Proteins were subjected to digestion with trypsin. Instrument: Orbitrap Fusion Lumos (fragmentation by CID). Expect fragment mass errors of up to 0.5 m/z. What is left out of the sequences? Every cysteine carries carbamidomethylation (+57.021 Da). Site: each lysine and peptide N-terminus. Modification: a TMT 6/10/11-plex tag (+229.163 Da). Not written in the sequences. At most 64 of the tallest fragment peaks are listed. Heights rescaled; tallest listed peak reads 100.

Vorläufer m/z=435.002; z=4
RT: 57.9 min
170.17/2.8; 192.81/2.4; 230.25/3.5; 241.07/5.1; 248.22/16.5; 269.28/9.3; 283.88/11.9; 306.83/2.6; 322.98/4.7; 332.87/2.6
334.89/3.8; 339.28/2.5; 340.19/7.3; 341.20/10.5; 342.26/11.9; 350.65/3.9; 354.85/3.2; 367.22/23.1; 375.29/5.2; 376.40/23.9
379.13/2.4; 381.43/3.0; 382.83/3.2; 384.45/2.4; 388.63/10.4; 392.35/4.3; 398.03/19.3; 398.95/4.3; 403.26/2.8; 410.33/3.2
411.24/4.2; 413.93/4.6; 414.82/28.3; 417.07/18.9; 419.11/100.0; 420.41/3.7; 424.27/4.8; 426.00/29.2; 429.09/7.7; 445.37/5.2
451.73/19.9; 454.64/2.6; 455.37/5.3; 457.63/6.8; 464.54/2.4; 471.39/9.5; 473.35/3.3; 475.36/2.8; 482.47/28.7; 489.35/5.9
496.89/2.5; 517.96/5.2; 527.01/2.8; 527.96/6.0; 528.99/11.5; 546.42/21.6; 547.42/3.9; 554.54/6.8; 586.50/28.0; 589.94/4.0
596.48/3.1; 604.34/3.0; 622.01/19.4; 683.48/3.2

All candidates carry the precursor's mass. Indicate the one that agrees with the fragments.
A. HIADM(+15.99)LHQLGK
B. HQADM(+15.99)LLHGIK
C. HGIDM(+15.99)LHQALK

It's B: HQADM(+15.99)LLHGIK.

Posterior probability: 0.99
Annotated peaks: 376.40 y1, 489.35 y2, 546.42 y3, 683.48 y4, 342.26 y4 2+, 528.99 y7 2+, 586.50 y8 2+, 622.01 y9 2+, 367.22 b1, 248.22 b2 2+, 283.88 b3 2+, 341.20 b4 2+, 414.82 b5 2+, 417.07 b9 3+, 339.28 a1, 471.39 b6 2+ or y2-H2O, 547.42 y3 isotope